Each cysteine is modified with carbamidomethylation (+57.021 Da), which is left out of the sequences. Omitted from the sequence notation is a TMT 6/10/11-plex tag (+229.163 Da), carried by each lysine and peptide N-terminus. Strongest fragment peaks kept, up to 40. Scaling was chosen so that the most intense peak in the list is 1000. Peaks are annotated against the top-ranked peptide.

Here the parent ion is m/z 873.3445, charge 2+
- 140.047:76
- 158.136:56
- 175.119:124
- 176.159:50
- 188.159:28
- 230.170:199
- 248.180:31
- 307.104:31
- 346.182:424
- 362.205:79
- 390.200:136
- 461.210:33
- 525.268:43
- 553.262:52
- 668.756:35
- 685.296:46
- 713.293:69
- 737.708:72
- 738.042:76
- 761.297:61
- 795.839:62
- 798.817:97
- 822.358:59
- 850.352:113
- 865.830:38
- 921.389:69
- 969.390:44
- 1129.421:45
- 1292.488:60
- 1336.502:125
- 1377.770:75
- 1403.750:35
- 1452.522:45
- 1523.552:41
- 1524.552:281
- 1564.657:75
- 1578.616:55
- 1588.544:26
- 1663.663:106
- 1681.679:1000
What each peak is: 175.119: y1, 230.170: intact tag, 346.182: y3, 362.205: a1, 390.200: b1, 461.210: y4, 525.268: a2, 553.262: b2, 685.296: a3, 713.293: b3, 761.297: y7-CH4SO, 822.358: a4, 850.352: b4, 921.389: b5, 969.390: y9-CH4SO, 1129.421: y10-CH4SO, 1292.488: y11-CH4SO, 1336.502: b9-CH4SO
Sequence: CYCHAGCM(+15.99)DGNR
Confidence in the match: 99%
Alternatives: none
Monoisotopic mass: 1744.6741 Da; Precursor mass error: +0.2 ppm; Share of listed intensity explained: 43%; Backbone bonds with an ion: 8 of 11; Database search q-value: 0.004; Protein match: Uncharacterized protein (NEMVEDRAFT_v1g210881, A7SE62); Neutral mass: 1744.674 Da

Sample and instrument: The sample was obtained from Nematostella vectensis. Sample conditions: material: decellularized mesoglea (extracellular matrix). Protein digestion was performed with trypsin. The instrument was Q Exactive.